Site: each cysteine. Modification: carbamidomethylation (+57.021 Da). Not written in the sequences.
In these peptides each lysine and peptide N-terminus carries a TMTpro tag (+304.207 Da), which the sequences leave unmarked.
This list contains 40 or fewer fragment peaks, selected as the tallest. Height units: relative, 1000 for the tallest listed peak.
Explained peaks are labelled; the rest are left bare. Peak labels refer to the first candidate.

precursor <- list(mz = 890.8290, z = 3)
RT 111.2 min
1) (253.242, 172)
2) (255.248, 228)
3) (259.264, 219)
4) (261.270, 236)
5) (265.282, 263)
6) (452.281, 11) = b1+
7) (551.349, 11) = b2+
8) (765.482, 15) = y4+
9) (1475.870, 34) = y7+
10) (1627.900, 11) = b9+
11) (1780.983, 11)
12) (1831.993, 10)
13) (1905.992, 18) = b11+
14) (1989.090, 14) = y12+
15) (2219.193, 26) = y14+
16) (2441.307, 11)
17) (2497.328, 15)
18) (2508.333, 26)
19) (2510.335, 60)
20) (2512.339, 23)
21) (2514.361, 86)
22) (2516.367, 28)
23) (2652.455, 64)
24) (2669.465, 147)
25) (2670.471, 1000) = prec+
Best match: FVMGVNQDKYDNSLK
Chance of being right: 90%
PTMs: only the fixed ones; Elemental formula: C101[13C]21H195N23[15N]6O34S; Error: -0.6 ppm; Bonds covered: 6 of 14; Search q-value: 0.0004; Observed mass: 2669.465 Da; Residues whose order the peaks leave open: G4-D8, Y10-D11, N12-K15

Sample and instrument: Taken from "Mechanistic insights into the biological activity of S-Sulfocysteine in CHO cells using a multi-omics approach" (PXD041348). The sample was sourced from Cricetulus griseus. Recorded for this sample: run type: fraction series; strain: CHO-K1 GS; material: cells; extract: tryptic peptides, high pH reversed-phase fraction; fraction: fraction 4. Proteolysis was carried out with trypsin. MS instrument: timsTOF Pro.